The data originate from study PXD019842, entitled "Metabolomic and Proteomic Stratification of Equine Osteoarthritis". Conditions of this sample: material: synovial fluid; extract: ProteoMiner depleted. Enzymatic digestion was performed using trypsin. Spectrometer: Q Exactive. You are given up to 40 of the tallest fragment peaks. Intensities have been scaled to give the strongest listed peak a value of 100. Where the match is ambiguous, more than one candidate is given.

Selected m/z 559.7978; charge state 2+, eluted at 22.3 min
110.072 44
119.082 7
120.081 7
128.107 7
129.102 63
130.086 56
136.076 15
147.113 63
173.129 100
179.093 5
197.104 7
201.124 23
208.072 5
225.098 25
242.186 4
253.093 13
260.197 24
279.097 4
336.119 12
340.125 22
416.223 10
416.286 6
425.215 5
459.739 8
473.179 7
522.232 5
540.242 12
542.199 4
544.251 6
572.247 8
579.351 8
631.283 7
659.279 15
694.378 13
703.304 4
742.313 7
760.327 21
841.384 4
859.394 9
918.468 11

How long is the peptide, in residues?
10 residues long.

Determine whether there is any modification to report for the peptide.
Negative.

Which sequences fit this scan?
  SLSHDYGVLK (0.99)

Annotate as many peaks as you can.
imm H = 110.072; y1-H2O = 129.102; y1-NH3 = 130.086; imm Y = 136.076; y1 = 147.113; a2 = 173.129; int(SH-CO) = 197.104; b2 = 201.124; int(SH) = 225.098; y2-H2O = 242.186; int(HD) = 253.093; y2 = 260.197; int(DY) = 279.097; int(DYG) = 336.119; int(SHD) = 340.125; y7^2 = 416.223; y4 = 416.286; b4 = 425.215; y8^2 = 459.739; int(HDYG) = 473.179; b5-H2O = 522.232; b5 = 540.242; y5 = 579.351; y6 = 694.378; b6 = 703.304; b7-H2O = 742.313; b7 = 760.327; b8-H2O = 841.384; b8 = 859.394; y8 = 918.468

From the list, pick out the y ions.
y1, y2, y4, y5, y6, y7 and y8.

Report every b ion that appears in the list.
b2, b4, b5, b6, b7 and b8.